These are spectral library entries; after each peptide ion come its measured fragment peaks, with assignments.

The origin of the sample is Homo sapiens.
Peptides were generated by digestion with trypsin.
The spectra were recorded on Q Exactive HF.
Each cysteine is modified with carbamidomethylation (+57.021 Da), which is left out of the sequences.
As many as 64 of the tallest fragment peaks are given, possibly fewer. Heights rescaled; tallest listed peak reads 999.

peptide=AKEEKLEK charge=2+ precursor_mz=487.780
```
(105.765,11)
(129.102,999) y1-H2O
(130.086,88) y1-NH3
(147.113,103) y1
(156.119,13)
(183.113,21) b2-NH3
(200.140,66) b2
(209.233,14)
(240.135,77)
(258.145,49) y2-H2O
(276.155,20) y2
(286.137,14)
(329.179,13) b3
(369.177,18)
(371.229,22) y3-H2O
(389.239,48) y3
(399.222,11)
(443.256,19) y7-H2O^2+
(443.747,57) y7-NH3^2+
(449.055,12)
(452.262,76) y7^2+
(464.249,13)
(478.771,14) precursor-H2O^2+
(482.260,80)
(500.271,67) internal EEKL
(517.335,51) y4
(586.315,12) b5
(629.312,45)
(646.375,51) y5
(681.396,18) b6-H2O
(757.406,62) y6-H2O
(775.418,185) y6
(828.441,12) b7
```
How sure: almost certain, 99%

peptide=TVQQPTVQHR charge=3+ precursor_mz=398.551
```
(101.071,282) imm. Q
(102.055,32)
(103.069,26)
(110.072,185) imm. H
(112.087,36) imm. R-NH3
(120.081,343)
(128.082,60)
(128.107,111)
(129.066,163)
(129.102,433)
(129.976,27)
(130.086,101)
(136.076,474)
(146.092,200)
(147.113,64)
(155.118,26)
(158.092,45) y1-NH3
(171.113,41) internal PT-CO
(173.128,999) a2
(175.119,466) y1
(181.097,29) internal PT-H2O
(183.112,36) b2-H2O
(195.076,29)
(199.108,34) internal PT
(201.123,116) b2
(207.113,37)
(211.119,59)
(212.103,39)
(228.134,34) internal VQ
(237.123,308)
(239.113,54)
(240.097,172)
(249.160,42)
(253.166,34)
(257.123,43) internal QQ
(295.149,29) y2-NH3
(312.177,116) y2
(369.204,177) y6^2+
(406.404,25)
(409.196,63)
(418.204,139)
(424.229,54) y7-H2O^2+
(424.721,33) y7-NH3^2+
(431.243,33)
(440.236,197) y3
(465.741,587)
(479.751,31)
(495.761,50)
(513.274,35)
(519.261,36)
(539.303,173) y4
(547.273,269)
(561.262,43)
(632.381,50)
(640.347,183) y5
(648.293,159)
(661.290,102)
(719.394,32) y6-H2O
(737.406,546) y6
(800.364,40)
(1168.715,29)
```
How sure: almost certain, 99%

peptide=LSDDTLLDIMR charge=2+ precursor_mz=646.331
```
(107.176,239)
(117.271,273)
(120.081,397)
(129.066,295)
(129.102,428)
(149.696,234)
(155.118,240)
(173.128,390) a2
(175.119,461) y1
(201.124,488) b2
(209.139,299)
(233.296,232)
(233.737,241)
(305.976,999)
(348.601,276)
(386.174,274)
(419.246,509) y3
(534.273,367) y4
(699.398,252)
(734.103,252)
(858.884,258)
(861.484,408) y7
(976.517,447) y8
(1056.587,273)
(1091.542,522) y9
(1178.559,473) y10
```
How sure: almost certain, 99%